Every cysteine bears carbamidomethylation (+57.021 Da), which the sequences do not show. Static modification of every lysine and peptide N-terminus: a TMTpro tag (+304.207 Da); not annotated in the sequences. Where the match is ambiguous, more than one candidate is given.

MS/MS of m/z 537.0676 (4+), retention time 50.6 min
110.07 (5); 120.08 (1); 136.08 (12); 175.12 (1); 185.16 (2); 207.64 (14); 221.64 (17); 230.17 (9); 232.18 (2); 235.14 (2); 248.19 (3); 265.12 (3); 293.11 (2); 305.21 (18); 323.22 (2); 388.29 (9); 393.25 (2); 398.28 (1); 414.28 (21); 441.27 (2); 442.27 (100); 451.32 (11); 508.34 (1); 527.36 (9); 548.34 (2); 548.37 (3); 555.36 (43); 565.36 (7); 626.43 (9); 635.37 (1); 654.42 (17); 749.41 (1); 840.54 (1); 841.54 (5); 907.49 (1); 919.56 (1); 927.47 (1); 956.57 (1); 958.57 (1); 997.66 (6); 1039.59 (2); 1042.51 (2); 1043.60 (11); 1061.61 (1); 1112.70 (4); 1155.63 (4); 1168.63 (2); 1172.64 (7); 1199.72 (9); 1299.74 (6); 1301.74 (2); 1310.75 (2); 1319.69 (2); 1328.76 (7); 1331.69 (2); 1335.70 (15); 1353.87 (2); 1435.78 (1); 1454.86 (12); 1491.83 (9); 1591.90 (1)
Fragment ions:
- 451.32: y1
- 565.36: y2
- 997.66: y3
- 1112.70: y4
- 1199.72: y5
- 1328.76: y6
- 1491.83: y7
- 442.27: b1
- 221.64: b1^2
- 555.36: b2
- 654.42: b3
- 548.34: y2-17
- 1310.75: y6-18
- 414.28: a1
- 527.36: a2
- 626.43: a3
- 265.12: internal YE-28
- 293.11: internal YE
- 635.37: internal SDK
- 749.41: internal SDKN
- 110.07: immonium H
- 136.08: immonium Y
- 305.21: whole tag
Candidate: HLVYESDKNK
Probability: 99%
Theoretical neutral mass: 2144.2411 Da; Mass error: +0.1 ppm; Share of listed intensity explained: 70%; Protein match: Reticulocalbin-1 (Rcn1, Q05186); Species: Mus musculus

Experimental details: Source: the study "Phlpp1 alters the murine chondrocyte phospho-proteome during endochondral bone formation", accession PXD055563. The sample material stems from Mus musculus. Sample conditions: material: chondrocytes; extract: total protein (unenriched); fraction: 10. Enzymatic digestion was performed using trypsin. The instrument was Orbitrap Fusion Lumos.